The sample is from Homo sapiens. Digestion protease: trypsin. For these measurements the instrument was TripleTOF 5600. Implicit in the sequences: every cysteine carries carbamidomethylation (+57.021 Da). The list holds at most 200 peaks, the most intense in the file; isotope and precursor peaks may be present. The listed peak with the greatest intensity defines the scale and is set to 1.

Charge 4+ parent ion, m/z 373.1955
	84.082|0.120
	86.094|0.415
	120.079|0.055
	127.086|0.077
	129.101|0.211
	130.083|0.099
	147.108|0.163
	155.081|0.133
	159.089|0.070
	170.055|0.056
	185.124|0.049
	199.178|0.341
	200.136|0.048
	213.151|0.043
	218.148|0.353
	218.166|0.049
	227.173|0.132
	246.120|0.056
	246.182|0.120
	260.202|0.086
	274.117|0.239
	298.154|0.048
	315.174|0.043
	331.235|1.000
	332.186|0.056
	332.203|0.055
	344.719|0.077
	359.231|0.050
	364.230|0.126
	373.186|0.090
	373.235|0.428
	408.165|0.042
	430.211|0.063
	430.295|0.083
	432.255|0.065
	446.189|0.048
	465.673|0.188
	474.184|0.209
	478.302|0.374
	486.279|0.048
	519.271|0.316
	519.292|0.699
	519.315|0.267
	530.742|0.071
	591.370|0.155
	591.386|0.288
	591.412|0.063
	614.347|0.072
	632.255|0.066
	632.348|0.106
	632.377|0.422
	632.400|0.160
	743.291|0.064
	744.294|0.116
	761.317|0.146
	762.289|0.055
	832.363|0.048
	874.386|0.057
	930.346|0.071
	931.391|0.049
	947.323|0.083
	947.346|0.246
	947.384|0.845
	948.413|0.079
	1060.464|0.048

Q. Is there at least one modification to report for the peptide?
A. Negative.

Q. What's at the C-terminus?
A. Residue: lysine (K).

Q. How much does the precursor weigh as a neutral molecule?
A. It is 1488.753 Da, since (m/z − 1.00728) × 4 gives that value.

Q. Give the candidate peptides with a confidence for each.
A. WKDSDEADLVLAK (confidence 0.99)

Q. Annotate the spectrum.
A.
y2 218.148
y3 331.235
y4 430.295
b3 430.211
b5 632.255
b6 761.317
b7 832.363
b8 947.384
b8(2+) 474.184
b9 1060.464
b9(2+) 530.742
b2-17 298.154
b6-18 743.291
b6-17 744.294
b7-17(2+) 408.165
b8-17 930.346
b8-17(2+) 465.673
int. KDSD 446.189
immonium K-17 84.082
immonium L/I 86.094
immonium W 159.089

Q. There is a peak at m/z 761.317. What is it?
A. The ion b6 accounts for m/z 761.317: the first 6 residues (WKDSDE), charge 1+.

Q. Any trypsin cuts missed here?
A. The sequence shows 1: after K2.

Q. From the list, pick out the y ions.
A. y2, y3 and y4.